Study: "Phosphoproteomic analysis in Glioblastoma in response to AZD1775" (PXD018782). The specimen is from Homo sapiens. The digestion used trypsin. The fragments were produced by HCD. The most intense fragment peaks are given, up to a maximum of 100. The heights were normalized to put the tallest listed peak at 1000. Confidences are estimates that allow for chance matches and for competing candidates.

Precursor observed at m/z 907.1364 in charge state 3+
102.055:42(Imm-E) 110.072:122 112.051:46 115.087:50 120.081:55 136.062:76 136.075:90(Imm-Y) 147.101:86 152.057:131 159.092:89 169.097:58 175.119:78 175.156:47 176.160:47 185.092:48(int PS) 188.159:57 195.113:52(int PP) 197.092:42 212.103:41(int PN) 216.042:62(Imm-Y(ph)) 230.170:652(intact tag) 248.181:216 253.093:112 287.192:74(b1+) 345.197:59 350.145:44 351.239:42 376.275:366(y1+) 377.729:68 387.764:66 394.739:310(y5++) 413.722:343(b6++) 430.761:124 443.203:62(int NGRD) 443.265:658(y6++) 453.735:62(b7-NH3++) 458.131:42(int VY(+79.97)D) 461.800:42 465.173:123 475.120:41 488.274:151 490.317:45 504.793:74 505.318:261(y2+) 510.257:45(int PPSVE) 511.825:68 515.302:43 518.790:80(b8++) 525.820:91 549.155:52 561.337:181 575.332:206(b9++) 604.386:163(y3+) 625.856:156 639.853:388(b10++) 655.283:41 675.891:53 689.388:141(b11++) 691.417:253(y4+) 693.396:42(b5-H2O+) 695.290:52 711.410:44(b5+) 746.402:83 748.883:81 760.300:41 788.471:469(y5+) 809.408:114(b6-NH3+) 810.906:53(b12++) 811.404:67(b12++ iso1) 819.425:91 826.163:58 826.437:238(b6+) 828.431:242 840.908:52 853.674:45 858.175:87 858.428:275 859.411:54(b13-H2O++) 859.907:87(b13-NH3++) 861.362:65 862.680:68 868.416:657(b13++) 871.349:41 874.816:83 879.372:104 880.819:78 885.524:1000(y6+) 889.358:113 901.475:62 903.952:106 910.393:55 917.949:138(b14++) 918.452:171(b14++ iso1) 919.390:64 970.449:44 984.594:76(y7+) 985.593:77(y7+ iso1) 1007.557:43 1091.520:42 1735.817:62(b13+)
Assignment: (+229.16)-GPNGRDPLLEVY(+79.97)DVPPSVEK(+229.16) (90%)
Mods: a TMT 6/10/11-plex tag on the N-terminus, phosphorylation on Y12 and a TMT 6/10/11-plex tag on K20
Calculated mass: 2718.4035 Da
Matched intensity: 61%
Bonds covered: 15 of 19
Source protein: Breast cancer anti-estrogen resistance protein 1 (BCAR1, P56945)
Protein positions: 276-295